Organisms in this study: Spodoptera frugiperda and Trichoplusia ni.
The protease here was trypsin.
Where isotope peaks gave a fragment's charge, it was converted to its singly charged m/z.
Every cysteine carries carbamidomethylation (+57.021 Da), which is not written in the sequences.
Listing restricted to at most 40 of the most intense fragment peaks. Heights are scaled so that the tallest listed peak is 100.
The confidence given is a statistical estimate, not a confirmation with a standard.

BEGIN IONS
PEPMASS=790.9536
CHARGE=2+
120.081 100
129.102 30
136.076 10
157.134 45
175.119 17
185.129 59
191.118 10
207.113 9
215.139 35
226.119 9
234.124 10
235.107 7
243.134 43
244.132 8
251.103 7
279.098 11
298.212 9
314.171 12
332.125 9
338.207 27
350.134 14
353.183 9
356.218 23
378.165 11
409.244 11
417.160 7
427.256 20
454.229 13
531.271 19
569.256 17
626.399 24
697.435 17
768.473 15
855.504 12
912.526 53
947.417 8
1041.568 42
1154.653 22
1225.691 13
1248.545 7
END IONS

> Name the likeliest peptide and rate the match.
EILALEGSAAPAVLAR, probability 0.99

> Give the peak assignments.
{"175.119": "y1", "626.399": "y6", "697.435": "y7", "768.473": "y8", "855.504": "y9", "912.526": "y10", "1041.568": "y11", "1154.653": "y12", "1225.691": "y13", "243.134": "b2", "356.218": "b3", "427.256": "b4", "338.207": "b3-H2O", "409.244": "b4-H2O", "215.139": "a2", "157.134": "internal LA-CO", "185.129": "internal LA", "298.212": "internal ILA", "314.171": "internal ALE"}

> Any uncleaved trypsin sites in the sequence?
None were missed.